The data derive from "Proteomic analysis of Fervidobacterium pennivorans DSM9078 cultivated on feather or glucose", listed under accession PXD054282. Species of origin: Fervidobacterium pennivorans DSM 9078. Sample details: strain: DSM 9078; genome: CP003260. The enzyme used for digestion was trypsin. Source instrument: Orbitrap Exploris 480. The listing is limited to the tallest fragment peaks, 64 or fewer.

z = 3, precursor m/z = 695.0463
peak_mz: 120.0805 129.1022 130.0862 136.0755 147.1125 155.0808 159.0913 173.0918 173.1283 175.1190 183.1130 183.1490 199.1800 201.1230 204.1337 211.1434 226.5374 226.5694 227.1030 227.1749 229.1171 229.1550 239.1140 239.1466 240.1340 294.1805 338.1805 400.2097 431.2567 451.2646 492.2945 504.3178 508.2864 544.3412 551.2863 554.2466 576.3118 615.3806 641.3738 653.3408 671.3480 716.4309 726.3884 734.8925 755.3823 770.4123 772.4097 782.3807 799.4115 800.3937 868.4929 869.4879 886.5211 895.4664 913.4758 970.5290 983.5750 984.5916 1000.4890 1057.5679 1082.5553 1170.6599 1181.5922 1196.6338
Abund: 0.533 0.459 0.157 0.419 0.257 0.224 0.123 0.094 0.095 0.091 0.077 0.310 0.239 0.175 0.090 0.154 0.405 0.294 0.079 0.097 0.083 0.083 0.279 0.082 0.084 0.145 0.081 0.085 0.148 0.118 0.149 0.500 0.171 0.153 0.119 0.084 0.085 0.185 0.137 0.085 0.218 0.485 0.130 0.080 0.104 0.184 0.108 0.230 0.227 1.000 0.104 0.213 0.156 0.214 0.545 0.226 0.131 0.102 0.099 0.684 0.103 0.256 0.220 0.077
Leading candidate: HTVIGYEILSTVEHPLFK [high]
Modified residues: none
Formula: C98H151N23O27
Calculated mass: 2082.1150 Da
Error: +1.0 ppm
Cleavages seen: 16 of 17
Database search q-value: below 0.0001
From protein: Response regulator containing a CheY-like receiver domain and an HD-GYP domain (Ferpe_1933, H9UEN9)
Position in protein: 363-380
Precursor neutral mass: 2082.117 Da
Order not fixed by the main ion series: H1-T2
Fragment assignments:
mz,ion
120.08,immonium F
129.10,y1-H2O
130.09,y1-NH3
136.08,immonium Y
147.11,y1
173.13,int(TV-CO)
183.11,int(TV-H2O)
183.15,int(PL-CO)
199.18,int(IL-CO)
201.12,int(TV)
204.13,y3++
211.14,int(PL)
227.17,int(IL)
229.12,int(VE)
239.11,b2
294.18,y2
338.18,b3
451.26,b4
504.32,y4
508.29,b5
641.37,y5
653.34,b6-H2O
671.35,b6
770.41,y6
782.38,b7-H2O
800.39,b7
869.49,y7
895.47,b16++
913.48,b8
970.53,y8
1057.57,y9
1170.66,y10
1196.63,b11-H2O